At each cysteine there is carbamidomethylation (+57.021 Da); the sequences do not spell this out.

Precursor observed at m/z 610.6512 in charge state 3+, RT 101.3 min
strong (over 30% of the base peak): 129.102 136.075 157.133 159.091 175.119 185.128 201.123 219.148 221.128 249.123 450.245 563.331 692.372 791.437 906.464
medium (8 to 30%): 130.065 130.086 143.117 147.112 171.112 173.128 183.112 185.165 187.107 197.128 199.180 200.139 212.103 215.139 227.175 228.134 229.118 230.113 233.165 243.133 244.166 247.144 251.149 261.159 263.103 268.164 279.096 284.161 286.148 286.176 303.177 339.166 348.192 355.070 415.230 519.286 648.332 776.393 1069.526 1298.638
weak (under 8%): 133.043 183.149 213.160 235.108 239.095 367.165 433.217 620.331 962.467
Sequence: AITFVTQYDVELFQR (99%)
PTMs: none
Formula: C85H128N20O25
Precursor error: -2.3 ppm
Taxon: Homo sapiens
Observed mass: 1828.932 Da
Matched peaks: 175.119 = y1+; 303.177 = y2+; 450.245 = y3+; 563.331 = y4+; 692.372 = y5+; 791.437 = y6+; 906.464 = y7+; 1069.526 = y8+; 1298.638 = y10+; 185.128 = b2+; 286.176 = b3+; 286.148 = y2-NH3+; 433.217 = y3-NH3+; 268.164 = b3-H2O+; 415.230 = b4-H2O+; 157.133 = a2+; 173.128 = internal-VT-CO; 183.112 = internal-VT-H2O; 197.128 = internal-IT-H2O; 201.123 = internal-VT; 212.103 = internal-TQ-H2O; 215.139 = internal-IT; 219.148 = internal-FV-CO; 221.128 = internal-TF-CO; 229.118 = internal-VE; 230.113 = internal-TQ; 233.165 = internal-LF-CO; 243.133 = internal-EL; 247.144 = internal-FV; 249.123 = internal-TF; 261.159 = internal-LF; 279.096 = internal-YD; 348.192 = internal-TFV; 136.075 = immonium Y

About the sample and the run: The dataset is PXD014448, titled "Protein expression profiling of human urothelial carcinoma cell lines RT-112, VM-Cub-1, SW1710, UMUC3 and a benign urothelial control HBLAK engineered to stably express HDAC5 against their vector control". The origin of the sample is Homo sapiens. Cells lysed in urea/thiourea/CHAPS buffer, proteins stacked in acrylamide gel, in-gel trypsin digestion; label-free LC-MS on Ultimate 3000 RSLC with 2 h gradient and Q Exactive Plus, data-dependent top10; MaxQuant LFQ. Sample details: strain: UM-UC-3; material: cultured cells; genotype: HDAC5 overexpression (lentiviral); health: urothelial carcinoma; medium: DMEM GlutaMAX with 10% fetal calf serum. The digest was prepared with trypsin. Tandem mass spectra were obtained by HCD.